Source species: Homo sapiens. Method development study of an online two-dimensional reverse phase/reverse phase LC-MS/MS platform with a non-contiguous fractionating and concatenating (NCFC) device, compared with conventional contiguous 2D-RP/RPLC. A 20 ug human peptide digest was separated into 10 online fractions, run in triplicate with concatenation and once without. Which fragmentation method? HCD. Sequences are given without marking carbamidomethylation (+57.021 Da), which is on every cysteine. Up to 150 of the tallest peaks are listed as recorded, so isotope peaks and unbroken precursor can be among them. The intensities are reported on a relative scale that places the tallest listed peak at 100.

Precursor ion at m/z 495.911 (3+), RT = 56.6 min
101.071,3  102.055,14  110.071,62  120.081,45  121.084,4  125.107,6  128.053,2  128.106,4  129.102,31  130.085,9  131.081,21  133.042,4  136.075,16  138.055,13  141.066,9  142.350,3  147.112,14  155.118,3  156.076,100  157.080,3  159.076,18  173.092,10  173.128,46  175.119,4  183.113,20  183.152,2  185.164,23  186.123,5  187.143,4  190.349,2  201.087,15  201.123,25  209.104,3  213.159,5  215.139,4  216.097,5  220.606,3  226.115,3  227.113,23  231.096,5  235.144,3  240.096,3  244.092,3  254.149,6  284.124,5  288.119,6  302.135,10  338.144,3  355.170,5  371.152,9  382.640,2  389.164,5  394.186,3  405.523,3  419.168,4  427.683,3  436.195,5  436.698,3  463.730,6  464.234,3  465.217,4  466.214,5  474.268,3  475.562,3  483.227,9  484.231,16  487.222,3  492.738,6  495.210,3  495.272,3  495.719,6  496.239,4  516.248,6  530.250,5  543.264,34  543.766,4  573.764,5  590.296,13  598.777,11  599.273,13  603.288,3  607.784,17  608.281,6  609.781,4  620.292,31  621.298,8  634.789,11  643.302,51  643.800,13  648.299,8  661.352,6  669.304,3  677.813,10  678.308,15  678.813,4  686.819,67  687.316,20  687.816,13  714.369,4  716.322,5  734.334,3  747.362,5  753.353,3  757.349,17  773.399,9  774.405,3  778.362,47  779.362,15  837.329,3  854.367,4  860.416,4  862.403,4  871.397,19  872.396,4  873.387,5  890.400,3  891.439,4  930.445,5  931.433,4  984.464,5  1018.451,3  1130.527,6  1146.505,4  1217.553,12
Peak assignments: 101.071 (imm(Q)) | 102.055 (imm(E)) | 110.071 (imm(H)) | 131.081 (int. SA-CO) | 141.066 (int. SA-H2O) | 156.076 (y1) | 157.080 (y1 13C) | 159.076 (int. SA) | 173.092 (int. AE-CO) | 173.128 (a2) | 183.113 (b2-H2O) | 187.143 (int. TI-CO) | 201.087 (int. AE) | 201.123 (b2) | 209.104 (y2-H2O) | 215.139 (int. TI) | 227.113 (y2) | 231.096 (int. ET) | 254.149 (b3-H2O) | 288.119 (int. SAE) | 302.135 (y5-NH3^2) | 338.144 (y3-NH3) | 355.170 (y3) | 389.164 (int. NHH) | 405.523 (y10^3) | 427.683 (y7-NH3^2) | 436.195 (y7^2) | 436.698 (y7^2 13C) | 465.217 (y4-H2O) | 483.227 (y4) | 484.231 (b5-H2O) | 492.738 (y8^2) | 543.264 (y9^2) | 543.766 (y9^2 13C) | 598.777 (y10-H2O^2) | 599.273 (y10-NH3^2) | 607.784 (y10^2) | 608.281 (y10^2 13C) | 620.292 (y5) | 621.298 (y5 13C) | 634.789 (y11-NH3^2) | 643.302 (y11^2) | 643.800 (y11^2 13C) | 677.813 (y12-H2O^2) | 678.308 (y12-NH3^2) | 678.813 (y12-NH3^2 13C) | 686.819 (y12^2) | 687.316 (y12^2 13C) | 687.816 (y12^2 13C2) | 757.349 (y6) | 854.367 (y7-NH3) | 871.397 (y7) | 872.396 (y7 13C) | 984.464 (y8)
Leading candidate: LSAETINHHQQAH (high)
Formula: C62H96N22O21
Calculated monoisotopic mass: 1484.7120 Da
Cleavages seen: 12 of 12
From protein: Ubiquitin-like modifier-activating enzyme 7 (UBA7, P41226)
Protein positions: 625-637
Order taken from the database: none